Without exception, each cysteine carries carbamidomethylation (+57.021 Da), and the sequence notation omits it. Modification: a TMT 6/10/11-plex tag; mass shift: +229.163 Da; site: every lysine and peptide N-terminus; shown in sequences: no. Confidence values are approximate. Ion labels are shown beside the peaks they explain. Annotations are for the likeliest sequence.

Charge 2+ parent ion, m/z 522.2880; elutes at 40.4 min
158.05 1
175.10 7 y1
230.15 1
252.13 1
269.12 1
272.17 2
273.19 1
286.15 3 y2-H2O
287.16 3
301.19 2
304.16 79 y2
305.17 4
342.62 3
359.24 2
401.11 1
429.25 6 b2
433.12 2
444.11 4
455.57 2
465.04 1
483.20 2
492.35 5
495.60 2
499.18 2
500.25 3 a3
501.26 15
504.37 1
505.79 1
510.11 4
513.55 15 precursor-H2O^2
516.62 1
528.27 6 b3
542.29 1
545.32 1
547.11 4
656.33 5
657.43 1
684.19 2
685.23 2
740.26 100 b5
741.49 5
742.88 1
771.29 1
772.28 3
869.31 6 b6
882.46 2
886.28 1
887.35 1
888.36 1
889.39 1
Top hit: AQVPDER
Confidence: 95%
Mods: only the fixed ones
Precursor error: +0.4 ppm
Share of listed intensity explained: 69%
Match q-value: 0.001
Protein: Obg-like ATPase 1 (PAPYR_10130, A0ABQ8U9G6)
Organism: Paratrimastix pyriformis
Neutral mass: 1042.561 Da

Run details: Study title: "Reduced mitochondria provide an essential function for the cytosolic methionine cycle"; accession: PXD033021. Sample origin: Paratrimastix pyriformis. For digestion, trypsin was used. Acquisition: CID on Orbitrap Fusion. Fragment masses are of low resolution, good to about 0.5 m/z.